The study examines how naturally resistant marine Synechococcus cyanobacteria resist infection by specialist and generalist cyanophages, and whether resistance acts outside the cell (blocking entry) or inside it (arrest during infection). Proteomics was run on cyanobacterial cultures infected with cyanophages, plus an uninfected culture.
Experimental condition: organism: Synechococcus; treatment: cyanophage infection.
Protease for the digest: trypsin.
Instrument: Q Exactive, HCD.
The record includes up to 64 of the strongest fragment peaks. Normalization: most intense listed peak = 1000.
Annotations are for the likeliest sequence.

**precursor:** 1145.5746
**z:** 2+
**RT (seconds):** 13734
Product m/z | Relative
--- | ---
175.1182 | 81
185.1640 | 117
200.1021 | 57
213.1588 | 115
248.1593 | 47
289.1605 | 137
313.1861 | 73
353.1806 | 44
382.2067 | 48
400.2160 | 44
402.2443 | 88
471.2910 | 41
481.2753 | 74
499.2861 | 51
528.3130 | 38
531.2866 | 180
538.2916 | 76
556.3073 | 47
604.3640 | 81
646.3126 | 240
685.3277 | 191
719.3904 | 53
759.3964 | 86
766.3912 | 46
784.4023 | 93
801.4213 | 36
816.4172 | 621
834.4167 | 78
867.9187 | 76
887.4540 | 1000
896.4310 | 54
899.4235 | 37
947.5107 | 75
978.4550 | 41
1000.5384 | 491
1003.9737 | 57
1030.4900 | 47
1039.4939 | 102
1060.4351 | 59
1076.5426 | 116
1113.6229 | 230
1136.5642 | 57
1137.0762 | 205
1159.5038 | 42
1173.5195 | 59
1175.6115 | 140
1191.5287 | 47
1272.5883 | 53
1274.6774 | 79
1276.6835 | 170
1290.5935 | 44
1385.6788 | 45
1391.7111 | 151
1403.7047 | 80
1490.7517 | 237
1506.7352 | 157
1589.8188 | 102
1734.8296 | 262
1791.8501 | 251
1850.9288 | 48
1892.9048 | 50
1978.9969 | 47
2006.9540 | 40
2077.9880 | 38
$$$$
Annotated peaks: 175.12 (y1 +R), 289.16 (y2 +N), 402.24 (y3 +I), 531.29 (y4 +E), 646.31 (y5 +D), 759.40 (y6 +L), 816.42 (y7 +G), 887.45 (y8 +A), 1000.54 (y9 +I), 1113.62 (y10 +L), 1276.68 (y11 +Y), 1391.71 (y12 +D), 1506.74 (y13 +D), 1734.83 (y15 +PM), 867.92 (y15^2+), 1791.85 (y16 +G), 896.43 (y16^2+), 1892.90 (y17 +T), 2006.95 (y19 +GG), 1003.97 (y19^2+), 2077.99 (y20 +A), 1039.49 (y20^2+), 213.16 (b2 +LV), 499.29 (b6), 556.31 (b7 +G), 784.40 (b9 +PM), 899.42 (b10 +D), 1290.59 (b13 +DYL), 1030.49 (y20-H2O^2+), 481.28 (b6-H2O), 538.29 (b7-H2O), 766.39 (b9-H2O), 1159.50 (b12-H2O), 1272.59 (b13-H2O), 1385.68 (b14-H2O), 185.16 (a2), 471.29 (a6), 528.31 (a7), 1136.56 (p-H2O^2+)
Suggested sequence: LVAGGTGPMDDYLIAGLDEINR
ID confidence: near certain
Other contenders: none
Formula: C99H160N26O34S
Calculated mass: 2289.1311 Da
Precursor error: +1.5 ppm
Intensity explained: 73%
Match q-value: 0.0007
Residues whose order the peaks leave open: L1-V2, P8-M9